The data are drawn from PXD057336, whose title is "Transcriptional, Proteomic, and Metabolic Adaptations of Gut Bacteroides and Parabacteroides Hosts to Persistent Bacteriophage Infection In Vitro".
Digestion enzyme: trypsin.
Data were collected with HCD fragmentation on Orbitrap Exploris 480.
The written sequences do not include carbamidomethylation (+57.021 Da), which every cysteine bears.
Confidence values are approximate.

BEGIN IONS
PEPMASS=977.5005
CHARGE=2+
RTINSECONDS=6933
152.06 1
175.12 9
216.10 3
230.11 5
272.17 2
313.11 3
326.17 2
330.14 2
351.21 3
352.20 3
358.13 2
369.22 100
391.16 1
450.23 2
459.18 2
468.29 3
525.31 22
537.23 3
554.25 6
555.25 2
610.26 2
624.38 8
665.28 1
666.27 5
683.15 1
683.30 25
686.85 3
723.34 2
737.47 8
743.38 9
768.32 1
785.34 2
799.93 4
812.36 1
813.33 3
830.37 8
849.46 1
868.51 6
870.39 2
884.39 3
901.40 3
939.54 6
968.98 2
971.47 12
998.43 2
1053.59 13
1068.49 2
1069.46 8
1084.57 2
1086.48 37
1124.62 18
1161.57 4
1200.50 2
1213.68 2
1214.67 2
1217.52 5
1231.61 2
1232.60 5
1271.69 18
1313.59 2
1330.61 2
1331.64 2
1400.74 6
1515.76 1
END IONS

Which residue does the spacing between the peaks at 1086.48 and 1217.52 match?
gap=131.04; residue=methionine (M); residue mass=131.04

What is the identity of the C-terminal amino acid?
That is arginine (R).

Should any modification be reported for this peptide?
Yes, report cyclisation to pyroglutamate on the N-terminus.

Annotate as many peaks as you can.
175.12 [y1]; 272.17 [y2]; 369.22 [y3]; 468.29 [y4]; 525.31 [y5]; 624.38 [y6]; 737.47 [y7]; 868.51 [y8]; 939.54 [y9]; 1053.59 [y10]; 1124.62 [y11]; 1271.69 [y12]; 1400.74 [y13]; 326.17 [b3]; 554.25 [b5]; 683.30 [b6]; 830.37 [b7]; 901.40 [b8]; 1086.48 [b10]; 1217.52 [b11]; 1330.61 [b12]; 351.21 [y3-H2O]; 352.20 [y3-NH3]; 537.23 [b5-NH3]; 666.27 [b6-NH3]; 812.36 [b7-H2O]; 813.33 [b7-NH3]; 998.43 [b9-NH3]; 1069.46 [b10-NH3]; 1200.50 [b11-NH3]; 968.98 [p-NH3²⁺]; 216.10 [int(TN)]; 330.14 [int(TNN)]; 358.13 [int(NNE)]; 391.16 [int(NEF)]; 459.18 [int(TNNE)]

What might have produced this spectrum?
[Gln->pyro-Glu]-QITNNEFANAMLVGVPPR
ID confidence: near certain

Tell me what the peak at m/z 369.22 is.
The annotation at m/z 369.22 is y3, which stands for the last 3 residues (PPR), charge 1+.

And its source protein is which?
Gfo/Idh/MocA family oxidoreductase (DWZ95_00930, A0A415NFU6, Bacteroides intestinalis), residues 446 to 463; number of other genes with the same peptide: 2.

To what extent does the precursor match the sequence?
Calc. m/z 977.4962, error +4.4 ppm.

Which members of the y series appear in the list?
y1, y2, y3, y4, y5, y6, y7, y8, y9, y10, y11, y12 and y13.